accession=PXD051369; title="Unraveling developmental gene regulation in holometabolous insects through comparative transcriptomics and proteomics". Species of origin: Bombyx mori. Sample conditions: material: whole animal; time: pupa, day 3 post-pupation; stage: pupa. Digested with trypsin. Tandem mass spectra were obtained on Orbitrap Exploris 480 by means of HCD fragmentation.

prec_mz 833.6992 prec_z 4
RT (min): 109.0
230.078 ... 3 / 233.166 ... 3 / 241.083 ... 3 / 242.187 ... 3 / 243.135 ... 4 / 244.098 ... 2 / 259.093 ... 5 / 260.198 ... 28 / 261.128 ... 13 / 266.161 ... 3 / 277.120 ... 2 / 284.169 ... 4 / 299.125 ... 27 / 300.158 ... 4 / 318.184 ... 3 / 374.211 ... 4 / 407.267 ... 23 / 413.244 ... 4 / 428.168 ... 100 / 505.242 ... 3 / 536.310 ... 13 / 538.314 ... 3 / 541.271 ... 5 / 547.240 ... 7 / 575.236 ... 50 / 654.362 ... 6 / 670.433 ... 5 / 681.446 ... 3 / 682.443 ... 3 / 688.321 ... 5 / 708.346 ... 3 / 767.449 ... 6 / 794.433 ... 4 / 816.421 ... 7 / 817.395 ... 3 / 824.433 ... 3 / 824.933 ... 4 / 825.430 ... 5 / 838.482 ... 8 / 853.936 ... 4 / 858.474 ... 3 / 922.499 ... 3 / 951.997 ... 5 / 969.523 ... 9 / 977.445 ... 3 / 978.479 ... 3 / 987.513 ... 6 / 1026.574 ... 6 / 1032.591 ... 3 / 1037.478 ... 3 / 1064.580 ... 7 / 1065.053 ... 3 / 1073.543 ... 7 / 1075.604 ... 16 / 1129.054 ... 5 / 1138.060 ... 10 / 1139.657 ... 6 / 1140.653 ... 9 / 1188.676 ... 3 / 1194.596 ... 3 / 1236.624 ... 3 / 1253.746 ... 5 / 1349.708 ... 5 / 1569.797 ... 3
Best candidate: NSFGVYPVGGLAVGAVGAGAGAEAALPLATHGPVQR (0.60)
Precursor neutral mass: 3330.768 Da
Peaks accounted for:
230.078 ... 3 ? / 233.166 ... 3 ? / 241.083 ... 3 ? / 242.187 ... 3 ? / 243.135 ... 4 ? / 244.098 ... 2 ? / 259.093 ... 5 ? / 260.198 ... 28 ? / 261.128 ... 13 ? / 266.161 ... 3 ? / 277.120 ... 2 ? / 284.169 ... 4 ? / 299.125 ... 27 ? / 300.158 ... 4 ? / 318.184 ... 3 ? / 374.211 ... 4 ? / 407.267 ... 23 ? / 413.244 ... 4 ? / 428.168 ... 100 ? / 505.242 ... 3 b5 / 536.310 ... 13 ? / 538.314 ... 3 y10++ / 541.271 ... 5 ? / 547.240 ... 7 ? / 575.236 ... 50 ? / 654.362 ... 6 ? / 670.433 ... 5 ? / 681.446 ... 3 ? / 682.443 ... 3 ? / 688.321 ... 5 ? / 708.346 ... 3 ? / 767.449 ... 6 ? / 794.433 ... 4 y7 / 816.421 ... 7 ? / 817.395 ... 3 ? / 824.433 ... 3 ? / 824.933 ... 4 ? / 825.430 ... 5 ? / 838.482 ... 8 ? / 853.936 ... 4 ? / 858.474 ... 3 y18++ / 922.499 ... 3 y20++ / 951.997 ... 5 ? / 969.523 ... 9 ? / 977.445 ... 3 ? / 978.479 ... 3 b10 / 987.513 ... 6 ? / 1026.574 ... 6 ? / 1032.591 ... 3 ? / 1037.478 ... 3 ? / 1064.580 ... 7 ? / 1065.053 ... 3 ? / 1073.543 ... 7 b11-H2O / 1075.604 ... 16 y10 / 1129.054 ... 5 ? / 1138.060 ... 10 ? / 1139.657 ... 6 ? / 1140.653 ... 9 ? / 1188.676 ... 3 y11 / 1194.596 ... 3 ? / 1236.624 ... 3 ? / 1253.746 ... 5 ? / 1349.708 ... 5 ? / 1569.797 ... 3 ?